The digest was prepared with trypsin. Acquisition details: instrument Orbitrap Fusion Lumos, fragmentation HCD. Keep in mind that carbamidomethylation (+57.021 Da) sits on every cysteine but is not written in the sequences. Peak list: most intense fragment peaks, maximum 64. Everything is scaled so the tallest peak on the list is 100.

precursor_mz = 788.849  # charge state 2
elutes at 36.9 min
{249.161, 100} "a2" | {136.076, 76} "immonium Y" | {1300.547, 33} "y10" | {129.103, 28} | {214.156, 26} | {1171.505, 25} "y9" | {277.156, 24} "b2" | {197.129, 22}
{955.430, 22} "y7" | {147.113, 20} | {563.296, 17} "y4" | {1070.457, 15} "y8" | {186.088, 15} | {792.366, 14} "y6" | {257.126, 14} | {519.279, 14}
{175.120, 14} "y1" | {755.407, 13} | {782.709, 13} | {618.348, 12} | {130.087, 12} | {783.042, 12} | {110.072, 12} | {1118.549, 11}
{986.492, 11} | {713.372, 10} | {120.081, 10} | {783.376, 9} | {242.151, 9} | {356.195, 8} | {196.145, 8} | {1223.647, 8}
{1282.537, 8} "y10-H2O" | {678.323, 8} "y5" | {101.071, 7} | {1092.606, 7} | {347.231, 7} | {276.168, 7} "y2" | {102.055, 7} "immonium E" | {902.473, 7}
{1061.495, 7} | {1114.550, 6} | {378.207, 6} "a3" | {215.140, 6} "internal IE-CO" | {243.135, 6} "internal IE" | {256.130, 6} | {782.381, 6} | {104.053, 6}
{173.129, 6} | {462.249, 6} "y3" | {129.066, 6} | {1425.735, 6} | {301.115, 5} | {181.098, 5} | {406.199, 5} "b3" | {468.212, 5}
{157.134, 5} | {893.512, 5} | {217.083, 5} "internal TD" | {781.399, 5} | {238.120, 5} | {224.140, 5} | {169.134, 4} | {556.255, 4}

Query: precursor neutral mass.
1575.683 Da, the result of (m/z minus 1.00728) times 2.

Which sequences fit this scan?
YIETDYNDTWTR
Confidence in the match: almost certain, 99%
Alternative assignments: none in contention